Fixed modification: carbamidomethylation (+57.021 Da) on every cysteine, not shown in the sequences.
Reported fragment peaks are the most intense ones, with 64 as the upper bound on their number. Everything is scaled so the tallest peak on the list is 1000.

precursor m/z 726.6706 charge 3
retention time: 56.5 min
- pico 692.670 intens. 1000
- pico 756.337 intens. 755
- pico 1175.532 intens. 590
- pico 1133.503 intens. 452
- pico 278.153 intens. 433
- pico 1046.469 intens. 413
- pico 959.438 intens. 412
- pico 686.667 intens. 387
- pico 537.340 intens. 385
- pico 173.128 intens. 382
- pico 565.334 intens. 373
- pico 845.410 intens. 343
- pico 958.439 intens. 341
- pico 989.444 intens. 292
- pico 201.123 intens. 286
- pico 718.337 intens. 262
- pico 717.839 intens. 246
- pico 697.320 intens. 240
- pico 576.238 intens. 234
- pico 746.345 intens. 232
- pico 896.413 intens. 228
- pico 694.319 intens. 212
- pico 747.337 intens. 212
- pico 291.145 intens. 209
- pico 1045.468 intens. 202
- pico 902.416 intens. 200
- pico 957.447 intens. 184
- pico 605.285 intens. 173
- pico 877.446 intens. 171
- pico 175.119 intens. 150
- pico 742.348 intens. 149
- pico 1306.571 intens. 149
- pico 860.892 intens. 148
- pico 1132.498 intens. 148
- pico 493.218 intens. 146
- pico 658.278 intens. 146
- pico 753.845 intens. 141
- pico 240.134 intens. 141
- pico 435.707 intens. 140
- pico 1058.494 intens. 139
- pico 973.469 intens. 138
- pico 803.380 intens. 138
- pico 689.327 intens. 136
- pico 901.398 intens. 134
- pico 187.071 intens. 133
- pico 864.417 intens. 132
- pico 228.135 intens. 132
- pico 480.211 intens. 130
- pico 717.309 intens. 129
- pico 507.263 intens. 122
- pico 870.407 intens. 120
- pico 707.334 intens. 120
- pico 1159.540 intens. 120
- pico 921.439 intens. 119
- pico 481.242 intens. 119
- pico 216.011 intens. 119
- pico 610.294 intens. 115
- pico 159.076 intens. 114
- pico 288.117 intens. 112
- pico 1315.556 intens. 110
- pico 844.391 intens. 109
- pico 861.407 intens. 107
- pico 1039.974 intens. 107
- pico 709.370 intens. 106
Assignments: none made
Putative peptide: unknown

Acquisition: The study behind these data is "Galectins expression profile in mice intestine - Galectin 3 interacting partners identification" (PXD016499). Sampled organism(s): Mus musculus. Conditions of this sample: strain: C57BL/6; material: jejunum enterocytes. Digested with trypsin. Fragmentation: HCD.